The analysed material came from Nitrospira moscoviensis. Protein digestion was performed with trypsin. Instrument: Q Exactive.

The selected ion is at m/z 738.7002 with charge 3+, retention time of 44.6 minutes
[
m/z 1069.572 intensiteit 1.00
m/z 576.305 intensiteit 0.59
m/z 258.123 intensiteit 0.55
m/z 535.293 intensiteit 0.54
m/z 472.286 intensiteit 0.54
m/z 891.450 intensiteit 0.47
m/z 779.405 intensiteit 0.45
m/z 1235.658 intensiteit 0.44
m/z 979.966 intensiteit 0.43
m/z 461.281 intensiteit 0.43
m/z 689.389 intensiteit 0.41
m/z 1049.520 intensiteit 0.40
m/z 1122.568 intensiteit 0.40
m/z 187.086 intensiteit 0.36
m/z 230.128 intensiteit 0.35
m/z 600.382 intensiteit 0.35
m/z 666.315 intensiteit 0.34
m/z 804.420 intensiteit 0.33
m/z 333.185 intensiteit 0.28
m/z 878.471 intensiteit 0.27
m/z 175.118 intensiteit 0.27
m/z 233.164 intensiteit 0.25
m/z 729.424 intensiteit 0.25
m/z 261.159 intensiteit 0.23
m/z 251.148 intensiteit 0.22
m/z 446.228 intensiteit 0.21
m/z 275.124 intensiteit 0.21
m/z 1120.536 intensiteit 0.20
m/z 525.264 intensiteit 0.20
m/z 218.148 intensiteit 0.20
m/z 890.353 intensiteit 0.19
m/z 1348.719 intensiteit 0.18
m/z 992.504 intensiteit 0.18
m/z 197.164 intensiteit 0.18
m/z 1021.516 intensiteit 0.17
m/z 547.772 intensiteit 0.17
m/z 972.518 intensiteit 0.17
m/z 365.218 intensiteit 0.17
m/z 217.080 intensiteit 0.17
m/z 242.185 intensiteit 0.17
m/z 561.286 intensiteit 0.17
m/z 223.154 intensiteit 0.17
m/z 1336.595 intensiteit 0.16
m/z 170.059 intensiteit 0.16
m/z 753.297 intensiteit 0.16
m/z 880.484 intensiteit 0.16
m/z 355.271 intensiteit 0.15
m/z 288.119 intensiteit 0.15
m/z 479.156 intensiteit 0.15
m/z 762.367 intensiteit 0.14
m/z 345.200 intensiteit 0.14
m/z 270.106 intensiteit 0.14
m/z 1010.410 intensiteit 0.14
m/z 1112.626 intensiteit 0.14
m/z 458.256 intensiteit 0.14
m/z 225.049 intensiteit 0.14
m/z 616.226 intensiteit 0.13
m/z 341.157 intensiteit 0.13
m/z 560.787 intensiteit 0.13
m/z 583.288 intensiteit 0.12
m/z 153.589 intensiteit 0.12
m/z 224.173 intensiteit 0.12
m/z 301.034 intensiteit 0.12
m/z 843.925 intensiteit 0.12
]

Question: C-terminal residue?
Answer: The residue is arginine (R).

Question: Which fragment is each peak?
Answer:
* 175.118 = y1
* 333.185 = y3
* 461.281 = y4
* 576.305 = y5
* 689.389 = y6
* 345.200 = y6^2
* 804.420 = y7
* 891.450 = y8
* 446.228 = y8^2
* 992.504 = y9
* 1049.520 = y10
* 525.264 = y10^2
* 560.787 = y11^2
* 261.159 = b2
* 666.315 = b5
* 779.405 = b6
* 878.471 = b7
* 547.772 = b9^2
* 583.288 = b10^2
* 233.164 = a2
* 270.106 = int(SEA-H2O)
* 288.119 = int(SEA)
* 458.256 = int(IDKT)
* 561.286 = y11^2 M+1

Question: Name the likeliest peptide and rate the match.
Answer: {"LFMHHIVSEAGTSDIDKTGR": "very strong, 99%"}
Probably mixed in: KILTEIQTGQFAK (2+, m/z 738.92): y2 218.148, b2 242.185, b3 355.271, y3 365.218, b10 1112.626, y10 1122.568, y11 1235.658